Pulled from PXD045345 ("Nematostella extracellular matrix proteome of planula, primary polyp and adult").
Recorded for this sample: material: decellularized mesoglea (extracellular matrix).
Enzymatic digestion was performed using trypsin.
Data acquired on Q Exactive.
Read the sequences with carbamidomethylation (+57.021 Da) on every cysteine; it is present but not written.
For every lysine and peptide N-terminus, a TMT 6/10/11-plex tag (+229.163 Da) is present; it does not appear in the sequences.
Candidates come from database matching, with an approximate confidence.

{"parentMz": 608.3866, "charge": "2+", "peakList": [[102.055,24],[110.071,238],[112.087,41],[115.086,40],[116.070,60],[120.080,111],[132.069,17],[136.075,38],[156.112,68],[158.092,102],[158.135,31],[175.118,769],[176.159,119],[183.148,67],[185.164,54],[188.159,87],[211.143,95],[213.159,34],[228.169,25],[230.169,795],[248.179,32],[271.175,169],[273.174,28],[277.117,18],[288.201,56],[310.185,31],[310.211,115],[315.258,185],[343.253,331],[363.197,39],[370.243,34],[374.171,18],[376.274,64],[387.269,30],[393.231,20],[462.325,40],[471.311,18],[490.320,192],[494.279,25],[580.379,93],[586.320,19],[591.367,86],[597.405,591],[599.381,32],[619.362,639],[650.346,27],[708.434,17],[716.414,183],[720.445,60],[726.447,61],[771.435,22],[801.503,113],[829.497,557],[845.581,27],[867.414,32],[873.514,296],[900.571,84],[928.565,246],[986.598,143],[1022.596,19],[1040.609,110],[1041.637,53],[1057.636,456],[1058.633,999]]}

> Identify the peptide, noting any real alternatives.
LFEPLVIR, probability 99%

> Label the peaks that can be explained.
102.06 immonium E | 112.09 immonium R-NH3 | 120.08 immonium F | 158.09 y1-NH3+ | 175.12 y1+ | 183.15 internal PL-CO | 185.16 internal LV-CO | 211.14 internal PL | 213.16 internal LV | 230.17 cleaved tag | 271.18 y2-NH3+ | 277.12 internal FE | 288.20 y2+ | 310.21 internal PLV | 315.26 a1+ | 343.25 b1+ | 370.24 y3-NH3+ | 374.17 internal FEP | 387.27 y3+ | 462.33 a2+ | 490.32 b2+ | 580.38 y5-NH3+ | 591.37 a3+ | 597.41 y5+ | 599.38 precursor-H2O++ | 619.36 b3+ | 708.43 y6-H2O+ | 716.41 b4+ | 726.45 y6+ | 801.50 a5+ | 829.50 b5+ | 873.51 y7+ | 900.57 a6+ | 928.57 b6+

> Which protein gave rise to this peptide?
Huntingtin (NEMVEDRAFT_v1g196942, A7RGU1), residues 1447 to 1454 (shared; other genes: 1).

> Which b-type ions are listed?
b1, b2, b3, b4, b5 and b6.

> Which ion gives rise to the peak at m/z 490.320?
Identity of m/z 490.320: b2+ - the first 2 residues (LF), charge 1+.

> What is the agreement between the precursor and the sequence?
theoretical_mz=608.3868; error=-0.3 ppm.